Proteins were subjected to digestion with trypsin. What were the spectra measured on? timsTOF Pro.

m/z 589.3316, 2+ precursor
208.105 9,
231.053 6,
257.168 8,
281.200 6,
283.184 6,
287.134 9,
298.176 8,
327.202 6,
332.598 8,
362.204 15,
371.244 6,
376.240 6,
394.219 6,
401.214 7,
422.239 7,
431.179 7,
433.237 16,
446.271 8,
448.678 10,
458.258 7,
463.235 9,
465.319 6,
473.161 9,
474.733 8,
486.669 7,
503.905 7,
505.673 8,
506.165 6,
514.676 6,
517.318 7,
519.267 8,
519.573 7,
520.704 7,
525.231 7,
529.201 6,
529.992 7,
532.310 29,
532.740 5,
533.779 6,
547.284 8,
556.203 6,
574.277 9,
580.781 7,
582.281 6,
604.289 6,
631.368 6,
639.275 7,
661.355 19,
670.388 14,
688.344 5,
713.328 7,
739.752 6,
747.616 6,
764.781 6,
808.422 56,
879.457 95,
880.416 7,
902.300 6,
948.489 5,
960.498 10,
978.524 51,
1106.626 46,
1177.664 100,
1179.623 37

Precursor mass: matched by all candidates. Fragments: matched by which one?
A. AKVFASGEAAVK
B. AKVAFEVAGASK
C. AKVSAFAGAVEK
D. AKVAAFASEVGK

Candidate B. Matching the b and y ions to the spectrum gives 6 for A, 9 for B, 3 for C and 4 for D.

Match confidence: 99%
What each peak is: 281.200 b3-18; 287.134 internal AGAS; 362.204 y4; 433.237 y5; 517.318 b5; 532.310 y6; 661.355 y7; 808.422 y8; 879.457 y9; 978.524 y10; 1106.626 y11; 1177.664 precursor